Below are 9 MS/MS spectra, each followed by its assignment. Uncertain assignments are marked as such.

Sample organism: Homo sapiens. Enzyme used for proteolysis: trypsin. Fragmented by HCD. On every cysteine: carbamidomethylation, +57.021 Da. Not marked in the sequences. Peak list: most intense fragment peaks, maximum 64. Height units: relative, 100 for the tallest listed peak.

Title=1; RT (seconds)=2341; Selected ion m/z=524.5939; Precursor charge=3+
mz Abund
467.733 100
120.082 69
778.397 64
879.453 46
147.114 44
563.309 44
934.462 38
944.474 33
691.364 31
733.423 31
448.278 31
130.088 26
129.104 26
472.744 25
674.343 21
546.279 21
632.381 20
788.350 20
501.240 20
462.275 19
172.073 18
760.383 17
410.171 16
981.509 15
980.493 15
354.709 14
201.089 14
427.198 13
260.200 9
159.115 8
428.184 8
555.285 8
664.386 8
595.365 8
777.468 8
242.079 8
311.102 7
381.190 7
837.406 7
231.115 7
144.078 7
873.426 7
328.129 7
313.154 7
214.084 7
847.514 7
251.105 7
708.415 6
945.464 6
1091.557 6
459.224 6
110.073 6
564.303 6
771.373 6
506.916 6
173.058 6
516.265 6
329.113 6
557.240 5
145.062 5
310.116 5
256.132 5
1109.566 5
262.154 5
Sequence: NGSSVFTTSQDSTLK
Assignment confidence: almost certain
Share of listed intensity explained: 52%
Identified fragments:
y1: 147.114
y2: 260.200
y4: 448.278
y5: 563.309
y6: 691.364
y7: 778.397
y8: 879.453
y9: 980.493
b2: 172.073
y1-H2O: 129.104
y1-NH3: 130.088
y5-NH3: 546.279
y6-NH3: 674.343
y7-H2O: 760.383
y7-NH3++: 381.190
y10-H2O: 1109.566
y10-H2O++: 555.285
b3-NH3: 242.079
b4-H2O: 328.129
b4-NH3: 329.113
b5-H2O: 427.198
b5-NH3: 428.184
a2: 144.078
a3: 231.115
internal GS: 145.062
immonium F: 120.082

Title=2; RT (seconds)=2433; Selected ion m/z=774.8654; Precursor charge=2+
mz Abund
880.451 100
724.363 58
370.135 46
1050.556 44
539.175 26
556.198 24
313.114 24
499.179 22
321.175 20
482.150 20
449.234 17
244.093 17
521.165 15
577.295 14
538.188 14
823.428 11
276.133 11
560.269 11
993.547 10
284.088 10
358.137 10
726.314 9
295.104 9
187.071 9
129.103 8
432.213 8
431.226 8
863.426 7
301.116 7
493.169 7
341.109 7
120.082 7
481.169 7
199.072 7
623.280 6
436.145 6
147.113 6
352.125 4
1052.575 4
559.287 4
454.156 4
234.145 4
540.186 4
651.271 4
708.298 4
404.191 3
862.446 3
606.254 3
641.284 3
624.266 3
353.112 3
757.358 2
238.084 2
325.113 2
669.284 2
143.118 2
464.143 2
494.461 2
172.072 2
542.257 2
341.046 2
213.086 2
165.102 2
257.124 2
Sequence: (-17.03)-QSNGEGIGVFQQSSK
Assignment confidence: almost certain
Share of listed intensity explained: 87%
Identified fragments:
y1: 147.113
y2: 234.145
y3: 321.175
y4: 449.234
y5: 577.295
y6: 724.363
y7: 823.428
y8: 880.451
y9: 993.547
y10: 1050.556
b2: 199.072
b3: 313.114
b4: 370.135
b5: 499.179
b6: 556.198
b7: 669.284
b8: 726.314
y1-H2O: 129.103
y4-H2O: 431.226
y4-NH3: 432.213
y5-H2O: 559.287
y5-NH3: 560.269
y8-H2O: 862.446
y8-NH3: 863.426
b3-H2O: 295.104
b4-H2O: 352.125
b4-NH3: 353.112
b5-H2O: 481.169
b5-NH3: 482.150
b6-H2O: 538.188
b6-NH3: 539.175
b7-H2O: 651.271
b8-H2O: 708.298
internal NG: 172.072
internal GE: 187.071
internal GEG: 244.093
internal QQ: 257.124
internal FQ: 276.133
internal NGE: 301.116
internal NGEG: 358.137
internal FQQ: 404.191
immonium F: 120.082

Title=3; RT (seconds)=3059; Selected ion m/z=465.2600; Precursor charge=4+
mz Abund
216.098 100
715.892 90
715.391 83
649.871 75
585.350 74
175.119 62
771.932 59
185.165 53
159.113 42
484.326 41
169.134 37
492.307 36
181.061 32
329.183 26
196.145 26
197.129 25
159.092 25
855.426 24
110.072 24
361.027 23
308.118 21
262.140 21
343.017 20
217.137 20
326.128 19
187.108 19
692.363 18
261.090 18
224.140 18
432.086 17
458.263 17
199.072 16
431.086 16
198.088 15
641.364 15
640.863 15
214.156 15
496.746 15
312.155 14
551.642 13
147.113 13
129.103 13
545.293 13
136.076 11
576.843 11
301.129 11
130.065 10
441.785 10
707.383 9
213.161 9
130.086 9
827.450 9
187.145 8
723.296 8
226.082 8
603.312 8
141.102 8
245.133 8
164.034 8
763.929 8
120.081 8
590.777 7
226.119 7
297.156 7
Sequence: VSQLMEWTNKRPVIR via the M+1 peak
Assignment confidence: highly likely
Share of listed intensity explained: 45%
Identified fragments:
y1: 175.119
y4: 484.326
y7++: 441.785
y8++: 492.307
y9++: 585.350
y10++: 649.871
y11++: 715.391
y12++: 771.932
b2: 187.108
y10-H2O++: 640.863
y13-NH3++: 827.450
b3-H2O: 297.156
a2: 159.113
internal SQL: 329.183
immonium W: 159.092
y10-H2O++ M+1: 641.364
y11++ M+1: 715.892

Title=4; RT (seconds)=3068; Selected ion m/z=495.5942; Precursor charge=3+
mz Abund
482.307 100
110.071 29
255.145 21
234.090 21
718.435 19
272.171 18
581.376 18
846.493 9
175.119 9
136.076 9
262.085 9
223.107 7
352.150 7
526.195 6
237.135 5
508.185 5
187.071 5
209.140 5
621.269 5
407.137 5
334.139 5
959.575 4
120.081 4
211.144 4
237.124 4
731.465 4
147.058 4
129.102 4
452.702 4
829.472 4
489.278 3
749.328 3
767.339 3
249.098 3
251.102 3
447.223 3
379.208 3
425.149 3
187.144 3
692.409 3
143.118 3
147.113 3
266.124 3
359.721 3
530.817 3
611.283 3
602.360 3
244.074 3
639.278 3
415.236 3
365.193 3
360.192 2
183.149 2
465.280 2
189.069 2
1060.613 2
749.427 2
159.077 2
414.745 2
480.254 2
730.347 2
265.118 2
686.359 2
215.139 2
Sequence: (+43.01)-MSYTLQHVPIPR
Assignment confidence: almost certain
Share of listed intensity explained: 87%
Identified fragments:
y1: 175.119
y2: 272.171
y4: 482.307
y5: 581.376
y6: 718.435
y6++: 359.721
y7: 846.493
y8: 959.575
y9++: 530.817
b2: 262.085
b3: 425.149
b4: 526.195
b5: 639.278
b6: 767.339
b7++: 452.702
y2-NH3: 255.145
y4-NH3: 465.280
y7-NH3: 829.472
y7-NH3++: 415.236
b2-H2O: 244.074
b3-H2O: 407.137
b4-H2O: 508.185
b5-H2O: 621.269
b6-H2O: 749.328
a1: 147.058
a2: 234.090
a5: 611.283
internal PI-CO: 183.149
internal TL-CO: 187.144
internal HV-CO: 209.140
internal PI: 211.144
internal TL: 215.139
internal SY-CO: 223.107
internal YT-CO: 237.124
internal HV: 237.135
internal SY: 251.102
internal YT: 265.118
internal QH: 266.124
internal SYT-H2O: 334.139
internal SYT: 352.150
internal QHV: 365.193
internal LQH: 379.208
internal TLQH: 480.254
immonium H: 110.071
immonium Y: 136.076

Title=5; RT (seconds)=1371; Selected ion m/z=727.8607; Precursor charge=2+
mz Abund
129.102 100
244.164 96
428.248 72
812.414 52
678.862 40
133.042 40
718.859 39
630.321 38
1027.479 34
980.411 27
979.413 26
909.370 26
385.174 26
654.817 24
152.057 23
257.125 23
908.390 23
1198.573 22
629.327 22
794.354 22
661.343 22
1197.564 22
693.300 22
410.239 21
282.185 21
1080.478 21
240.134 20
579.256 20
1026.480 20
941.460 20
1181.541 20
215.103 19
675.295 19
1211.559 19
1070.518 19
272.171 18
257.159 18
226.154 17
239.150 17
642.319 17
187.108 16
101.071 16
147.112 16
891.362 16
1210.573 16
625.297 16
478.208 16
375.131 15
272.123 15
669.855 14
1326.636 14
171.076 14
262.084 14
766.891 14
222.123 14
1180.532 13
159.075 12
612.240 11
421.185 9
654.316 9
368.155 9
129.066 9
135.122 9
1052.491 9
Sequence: KQQQEPTGEPSPK via the M+1 peak
Assignment confidence: about even
Runners-up: KQQQ(+0.98)EPTGEPSPK - less likely
Identified fragments under the best match:
y1: 147.112
y2: 244.164
y4: 428.248
y8: 812.414
y9: 941.460
y11: 1197.564
b2: 257.159
b5: 642.319
b9: 1026.480
b11: 1210.573
b12++: 654.316
y1-H2O: 129.102
y2-H2O: 226.154
y4-H2O: 410.239
y10-NH3: 1052.491
y11-NH3: 1180.532
b2-H2O: 239.150
b2-NH3: 240.134
b5-NH3: 625.297
parent-NH3++: 718.859
immonium Q: 101.071
b12++ M+1: 654.817
b9 M+1: 1027.479
y11-NH3 M+1: 1181.541
y11 M+1: 1198.573

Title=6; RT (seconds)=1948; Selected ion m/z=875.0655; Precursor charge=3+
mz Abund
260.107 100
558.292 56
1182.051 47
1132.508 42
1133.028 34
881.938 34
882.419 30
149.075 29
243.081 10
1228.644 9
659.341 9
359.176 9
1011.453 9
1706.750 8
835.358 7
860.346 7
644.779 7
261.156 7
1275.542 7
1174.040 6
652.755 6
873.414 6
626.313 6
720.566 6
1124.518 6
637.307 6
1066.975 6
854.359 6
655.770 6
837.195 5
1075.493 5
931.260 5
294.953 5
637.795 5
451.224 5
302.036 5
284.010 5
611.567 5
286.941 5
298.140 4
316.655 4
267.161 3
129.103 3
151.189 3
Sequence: MQVDQEEPHVEEQQQQTPAENK via the M+1 peak
Assignment confidence: highly likely
Share of listed intensity explained: 58%
Identified fragments:
y2: 261.156
y5: 558.292
y6: 659.341
y15++: 881.938
y19++: 1132.508
y20++: 1182.051
b2: 260.107
b3: 359.176
b7: 860.346
b14++: 854.359
y1-H2O: 129.103
y15-NH3++: 873.414
b2-NH3: 243.081
internal PAE: 298.140

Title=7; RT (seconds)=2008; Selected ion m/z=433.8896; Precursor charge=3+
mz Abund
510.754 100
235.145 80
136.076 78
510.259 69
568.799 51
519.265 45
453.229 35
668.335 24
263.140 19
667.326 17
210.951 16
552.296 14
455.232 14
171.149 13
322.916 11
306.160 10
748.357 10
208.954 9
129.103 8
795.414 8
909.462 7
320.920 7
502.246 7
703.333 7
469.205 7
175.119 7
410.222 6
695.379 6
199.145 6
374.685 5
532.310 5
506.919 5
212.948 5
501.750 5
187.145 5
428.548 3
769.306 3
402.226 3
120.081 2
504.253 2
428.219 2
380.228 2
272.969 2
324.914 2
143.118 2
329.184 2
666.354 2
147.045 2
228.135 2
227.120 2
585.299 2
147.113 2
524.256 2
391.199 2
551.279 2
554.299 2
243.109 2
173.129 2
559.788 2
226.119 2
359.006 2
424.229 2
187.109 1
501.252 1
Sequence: YVQNKDVFMR
Assignment confidence: almost certain
Share of listed intensity explained: 75%
Identified fragments:
y1: 175.119
y2: 306.160
y3: 453.229
y3++: 227.120
y4: 552.296
y5: 667.326
y6: 795.414
y7: 909.462
y7++: 455.232
y8++: 519.265
y9++: 568.799
b2: 263.140
b3: 391.199
b6: 748.357
b6++: 374.685
y8-H2O++: 510.259
y8-NH3++: 510.754
y9-H2O++: 559.788
a2: 235.145
parent-NH3+++: 428.219
internal VQ: 228.135
internal QN: 243.109
immonium F: 120.081
immonium Y: 136.076

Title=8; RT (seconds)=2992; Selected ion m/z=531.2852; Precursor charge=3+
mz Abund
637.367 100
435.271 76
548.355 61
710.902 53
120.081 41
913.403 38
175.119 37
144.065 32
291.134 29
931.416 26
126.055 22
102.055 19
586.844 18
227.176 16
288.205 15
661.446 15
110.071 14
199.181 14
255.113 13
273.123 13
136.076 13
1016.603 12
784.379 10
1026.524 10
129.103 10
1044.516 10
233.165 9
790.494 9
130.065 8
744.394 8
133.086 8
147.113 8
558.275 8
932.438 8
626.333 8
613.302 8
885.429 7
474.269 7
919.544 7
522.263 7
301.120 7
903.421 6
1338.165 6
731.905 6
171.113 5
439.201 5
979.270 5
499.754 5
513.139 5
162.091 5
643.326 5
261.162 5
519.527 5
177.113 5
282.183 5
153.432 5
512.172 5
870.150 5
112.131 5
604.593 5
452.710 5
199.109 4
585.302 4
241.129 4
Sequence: (+42.01)-EFTRPEEIIFLR
Assignment confidence: almost certain
Share of listed intensity explained: 66%
Identified fragments:
y1: 175.119
y2: 288.205
y3: 435.271
y4: 548.355
y5: 661.446
y9++: 586.844
y10++: 637.367
y11++: 710.902
y11+++: 474.269
b7: 931.416
b2-H2O: 301.120
b7-H2O: 913.403
a1: 144.065
a2: 291.134
a7: 903.421
internal II-CO: 199.181
internal II: 227.176
internal IF-CO: 233.165
internal IF: 261.162
immonium E: 102.055
immonium F: 120.081

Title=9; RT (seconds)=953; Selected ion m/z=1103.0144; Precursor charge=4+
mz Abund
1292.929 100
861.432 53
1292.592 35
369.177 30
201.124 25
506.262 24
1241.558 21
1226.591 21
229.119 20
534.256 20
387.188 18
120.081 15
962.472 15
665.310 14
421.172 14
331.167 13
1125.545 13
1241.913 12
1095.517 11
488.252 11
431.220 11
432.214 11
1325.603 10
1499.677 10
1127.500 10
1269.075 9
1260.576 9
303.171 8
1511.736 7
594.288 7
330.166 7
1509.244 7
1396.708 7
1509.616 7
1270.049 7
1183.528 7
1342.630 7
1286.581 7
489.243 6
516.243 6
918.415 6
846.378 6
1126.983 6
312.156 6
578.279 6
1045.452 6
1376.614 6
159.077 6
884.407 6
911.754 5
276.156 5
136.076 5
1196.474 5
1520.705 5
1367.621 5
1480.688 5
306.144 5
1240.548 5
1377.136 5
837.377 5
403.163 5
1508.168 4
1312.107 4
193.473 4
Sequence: DLTGFPGPLNDQDNEDCINRHNVYIN(+0.98)GITYTPVSSTNEK
Assignment confidence: more likely than not
Identified fragments:
y2: 276.156
y5: 578.279
y6: 665.310
y8: 861.432
y8++: 431.220
y9: 962.472
y10: 1125.545
y11: 1226.591
y13: 1396.708
y14: 1511.736
y34+++: 1292.592
b2: 229.119
b3: 330.166
b4: 387.188
b5: 534.256
b3-H2O: 312.156
b4-H2O: 369.177
b5-H2O: 516.243
b20-H2O++: 1127.500
a2: 201.124
a5: 506.262
internal TG: 159.077
internal TGF: 306.144
internal PGPLND: 594.288
immonium F: 120.081
immonium Y: 136.076
y34+++ M+1: 1292.929